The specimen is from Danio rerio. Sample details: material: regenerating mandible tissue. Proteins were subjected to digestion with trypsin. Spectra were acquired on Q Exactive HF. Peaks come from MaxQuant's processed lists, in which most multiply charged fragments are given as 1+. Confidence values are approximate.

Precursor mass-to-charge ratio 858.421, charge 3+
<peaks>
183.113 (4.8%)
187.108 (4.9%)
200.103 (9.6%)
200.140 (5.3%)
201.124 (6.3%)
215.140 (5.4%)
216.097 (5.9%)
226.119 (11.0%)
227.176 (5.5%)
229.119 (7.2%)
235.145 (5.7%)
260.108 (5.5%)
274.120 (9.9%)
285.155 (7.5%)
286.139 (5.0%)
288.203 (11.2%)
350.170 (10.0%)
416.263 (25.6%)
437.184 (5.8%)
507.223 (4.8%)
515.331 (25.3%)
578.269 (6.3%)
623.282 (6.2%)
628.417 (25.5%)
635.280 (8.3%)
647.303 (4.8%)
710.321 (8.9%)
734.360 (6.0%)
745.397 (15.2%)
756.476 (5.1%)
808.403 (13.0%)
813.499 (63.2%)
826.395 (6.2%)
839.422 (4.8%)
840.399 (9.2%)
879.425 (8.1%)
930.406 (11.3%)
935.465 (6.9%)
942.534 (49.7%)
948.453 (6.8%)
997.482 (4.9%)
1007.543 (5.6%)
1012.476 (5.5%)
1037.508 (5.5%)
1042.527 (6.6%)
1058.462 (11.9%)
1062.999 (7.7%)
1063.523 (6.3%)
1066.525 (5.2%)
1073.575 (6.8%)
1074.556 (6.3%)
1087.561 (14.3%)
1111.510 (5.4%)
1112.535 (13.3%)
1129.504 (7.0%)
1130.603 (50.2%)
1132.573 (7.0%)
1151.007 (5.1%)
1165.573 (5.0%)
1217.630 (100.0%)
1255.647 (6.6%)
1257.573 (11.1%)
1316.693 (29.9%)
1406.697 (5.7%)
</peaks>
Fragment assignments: y2 (288.203), y3 (416.263), y4 (515.331), y5 (628.417), y6 (756.476), y7 (813.499), y8 (942.534), y9 (1073.575), y10 (1130.603), y11 (1217.630), y12 (1316.693), b5 (623.282), b6 (710.321), b8 (930.406), b9 (1058.462), b10 (1129.504), b11 (1257.573), y20-H2O²⁺ (1087.561), internal LS-H2O (183.113), internal VS (187.108), internal QA (200.103), internal LS (201.124), internal MQ (260.108)
Proposed peptide: YSMQLSGYQAQVSGMEGQLVQLR - 99%
Modified residues: none
Chemical formula: C110H177N31O36S2
Stretches of unproven order: Y1-L5, G7-Y8, L22-R23